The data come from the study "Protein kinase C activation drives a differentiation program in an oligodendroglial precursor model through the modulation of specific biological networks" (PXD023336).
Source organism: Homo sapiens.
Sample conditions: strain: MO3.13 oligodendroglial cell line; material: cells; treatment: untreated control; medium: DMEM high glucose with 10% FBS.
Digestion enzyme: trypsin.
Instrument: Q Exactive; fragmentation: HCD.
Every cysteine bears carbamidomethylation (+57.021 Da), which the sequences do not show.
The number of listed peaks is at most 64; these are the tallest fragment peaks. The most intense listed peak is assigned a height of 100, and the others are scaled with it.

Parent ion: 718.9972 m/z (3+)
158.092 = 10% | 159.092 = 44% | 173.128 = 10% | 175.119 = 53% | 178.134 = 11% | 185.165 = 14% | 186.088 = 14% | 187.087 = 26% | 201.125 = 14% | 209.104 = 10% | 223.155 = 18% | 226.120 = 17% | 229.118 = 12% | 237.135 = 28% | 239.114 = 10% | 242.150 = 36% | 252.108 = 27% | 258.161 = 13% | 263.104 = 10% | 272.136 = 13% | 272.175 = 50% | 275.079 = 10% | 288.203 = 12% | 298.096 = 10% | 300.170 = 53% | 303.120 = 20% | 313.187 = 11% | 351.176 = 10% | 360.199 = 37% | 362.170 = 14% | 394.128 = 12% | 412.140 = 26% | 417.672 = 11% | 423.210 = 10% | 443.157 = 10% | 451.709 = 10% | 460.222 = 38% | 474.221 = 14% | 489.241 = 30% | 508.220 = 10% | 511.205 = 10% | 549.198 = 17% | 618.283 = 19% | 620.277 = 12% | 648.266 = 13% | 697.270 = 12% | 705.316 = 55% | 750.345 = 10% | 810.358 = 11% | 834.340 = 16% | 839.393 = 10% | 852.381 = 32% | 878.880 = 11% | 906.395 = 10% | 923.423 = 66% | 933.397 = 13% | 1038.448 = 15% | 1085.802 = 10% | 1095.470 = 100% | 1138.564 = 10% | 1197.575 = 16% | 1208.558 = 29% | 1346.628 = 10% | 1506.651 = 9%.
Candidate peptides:
#1 IWVHNCHIGDAFSEEANR (confidence 99%)
Mods: only the fixed ones
Molecular formula: C93H135N29O29S
Matched intensity: 62%
Backbone bonds with an ion: 12 of 17
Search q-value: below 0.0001
Taxon: Homo sapiens
Residues whose order the peaks leave open: I1-W2, H4-H7, A16-N17
Explained peaks:
158.092 → y1-NH3
159.092 → immonium W
175.119 → y1
186.088 → int(AN)
237.135 → int(VH)
252.108 → int(HN)
272.136 → y2-NH3
272.175 → a2
275.079 → int(NC)
298.096 → int(CH)
300.170 → b2
351.176 → int(VHN)
360.199 → y3
412.140 → int(HNC)
423.210 → int(WVH)
474.221 → b7^2
489.241 → y4
511.205 → int(VHNC)
549.198 → int(HNCH)
618.283 → y5
705.316 → y6
852.381 → y7
878.880 → y15^2
906.395 → y8-NH3
923.423 → y8
1038.448 → y9
1095.470 → y10
1208.558 → y11